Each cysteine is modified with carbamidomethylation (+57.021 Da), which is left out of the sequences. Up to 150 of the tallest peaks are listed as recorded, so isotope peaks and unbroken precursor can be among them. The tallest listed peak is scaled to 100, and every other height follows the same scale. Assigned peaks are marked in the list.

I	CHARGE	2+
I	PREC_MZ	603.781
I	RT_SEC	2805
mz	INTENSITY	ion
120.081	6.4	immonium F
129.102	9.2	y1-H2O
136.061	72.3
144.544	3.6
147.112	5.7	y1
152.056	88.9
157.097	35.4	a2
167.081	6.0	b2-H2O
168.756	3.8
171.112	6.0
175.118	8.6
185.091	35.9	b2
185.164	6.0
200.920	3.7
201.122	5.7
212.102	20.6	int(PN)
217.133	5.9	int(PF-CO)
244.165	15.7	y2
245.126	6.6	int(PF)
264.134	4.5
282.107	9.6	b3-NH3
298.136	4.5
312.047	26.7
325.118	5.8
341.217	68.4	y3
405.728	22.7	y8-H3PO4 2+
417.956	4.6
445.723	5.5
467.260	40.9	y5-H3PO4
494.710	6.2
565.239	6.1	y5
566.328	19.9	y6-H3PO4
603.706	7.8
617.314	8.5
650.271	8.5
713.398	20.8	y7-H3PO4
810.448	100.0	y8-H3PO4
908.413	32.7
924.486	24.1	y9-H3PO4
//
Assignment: SPNPFVGS[Phospho]PPK
Conf.: 0.99
Molecular formula: C52H80N13O18P | Monoisotopic mass: 1205.5482 Da | Matched intensity: 59% | Bond coverage: 5 of 10 | Protein: Disabled homolog 2 (DAB2, P98082) | Position in protein: 394-404 | Taxon: Homo sapiens | Neutral mass: 1205.547 Da | Stretches of unproven order: S1-P2, N3-V6, G7-S8

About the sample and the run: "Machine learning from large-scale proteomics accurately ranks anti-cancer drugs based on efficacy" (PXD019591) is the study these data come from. Species sampled: Homo sapiens. Sample details: material: cancer cell line. Digestion: trypsin. What were the spectra measured on? Q Exactive Plus.